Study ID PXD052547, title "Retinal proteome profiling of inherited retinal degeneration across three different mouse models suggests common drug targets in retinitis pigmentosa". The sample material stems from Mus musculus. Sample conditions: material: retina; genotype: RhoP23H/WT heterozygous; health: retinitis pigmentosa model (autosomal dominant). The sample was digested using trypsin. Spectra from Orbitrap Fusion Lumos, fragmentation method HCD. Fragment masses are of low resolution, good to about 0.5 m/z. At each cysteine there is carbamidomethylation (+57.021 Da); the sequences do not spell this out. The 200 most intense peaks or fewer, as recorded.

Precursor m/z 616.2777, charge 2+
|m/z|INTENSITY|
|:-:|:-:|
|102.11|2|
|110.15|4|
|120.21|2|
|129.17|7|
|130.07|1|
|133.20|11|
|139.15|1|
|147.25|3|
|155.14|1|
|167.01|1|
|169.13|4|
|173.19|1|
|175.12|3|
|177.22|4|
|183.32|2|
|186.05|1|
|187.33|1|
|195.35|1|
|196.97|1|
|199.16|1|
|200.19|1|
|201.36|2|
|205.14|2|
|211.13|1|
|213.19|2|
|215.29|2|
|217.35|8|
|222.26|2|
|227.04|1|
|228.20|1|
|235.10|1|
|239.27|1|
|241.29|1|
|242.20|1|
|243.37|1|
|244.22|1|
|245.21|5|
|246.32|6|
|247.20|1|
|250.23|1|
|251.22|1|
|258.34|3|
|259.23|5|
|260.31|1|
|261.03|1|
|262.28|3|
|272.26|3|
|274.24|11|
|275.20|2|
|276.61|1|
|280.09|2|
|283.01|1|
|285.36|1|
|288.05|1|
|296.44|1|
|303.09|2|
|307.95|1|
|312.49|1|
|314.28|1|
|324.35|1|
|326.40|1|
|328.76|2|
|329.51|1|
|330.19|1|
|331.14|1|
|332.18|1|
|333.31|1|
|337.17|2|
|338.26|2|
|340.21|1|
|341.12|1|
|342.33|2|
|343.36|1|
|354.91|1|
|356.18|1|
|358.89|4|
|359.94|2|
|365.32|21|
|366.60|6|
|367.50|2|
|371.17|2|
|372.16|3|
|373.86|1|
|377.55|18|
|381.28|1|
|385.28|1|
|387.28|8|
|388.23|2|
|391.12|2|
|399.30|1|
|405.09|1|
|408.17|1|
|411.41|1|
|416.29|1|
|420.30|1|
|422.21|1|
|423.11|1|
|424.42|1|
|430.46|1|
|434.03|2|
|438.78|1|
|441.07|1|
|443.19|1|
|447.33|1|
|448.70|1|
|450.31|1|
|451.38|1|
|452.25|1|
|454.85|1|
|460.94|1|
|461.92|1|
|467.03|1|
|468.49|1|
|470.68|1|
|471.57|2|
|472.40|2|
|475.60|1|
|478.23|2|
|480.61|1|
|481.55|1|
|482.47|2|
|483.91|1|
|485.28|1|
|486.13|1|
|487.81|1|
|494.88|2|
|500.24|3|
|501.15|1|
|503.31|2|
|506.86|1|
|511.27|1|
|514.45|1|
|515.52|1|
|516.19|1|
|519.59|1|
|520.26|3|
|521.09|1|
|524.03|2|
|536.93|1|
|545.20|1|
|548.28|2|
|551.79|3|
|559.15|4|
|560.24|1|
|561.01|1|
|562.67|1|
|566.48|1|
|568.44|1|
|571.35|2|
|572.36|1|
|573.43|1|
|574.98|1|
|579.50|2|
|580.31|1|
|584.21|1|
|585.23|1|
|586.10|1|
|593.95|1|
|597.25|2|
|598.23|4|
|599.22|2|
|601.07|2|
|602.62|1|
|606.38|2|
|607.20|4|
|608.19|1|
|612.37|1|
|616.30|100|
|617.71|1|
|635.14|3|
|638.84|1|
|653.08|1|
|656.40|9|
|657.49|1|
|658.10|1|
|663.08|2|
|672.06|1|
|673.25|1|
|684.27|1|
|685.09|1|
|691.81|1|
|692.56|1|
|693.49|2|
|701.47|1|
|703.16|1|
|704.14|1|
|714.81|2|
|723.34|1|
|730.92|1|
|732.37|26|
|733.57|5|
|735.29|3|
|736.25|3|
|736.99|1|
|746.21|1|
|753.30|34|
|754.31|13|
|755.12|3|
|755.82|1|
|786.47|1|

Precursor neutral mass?
From (m/z − 1.00728) × 2 we get 1230.541 Da.

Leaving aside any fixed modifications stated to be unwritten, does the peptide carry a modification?
None to report.

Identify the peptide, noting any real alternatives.
GAEELPDEESR
Confidence in the match: high

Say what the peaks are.
129.17 is b2; 175.12 is y1; 245.21 is y2-NH3; 258.34 is b3; 262.28 is y2; 387.28 is b4; 388.23 is b4 13C; 500.24 is b5; 501.15 is b5 13C; 520.26 is y4; 521.09 is y4 13C; 607.20 is p-H2O 2+; 635.14 is y5; 732.37 is y6

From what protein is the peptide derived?
Coiled-coil domain-containing protein 93 (Ccdc93, Q7TQK5), residues 187 to 197.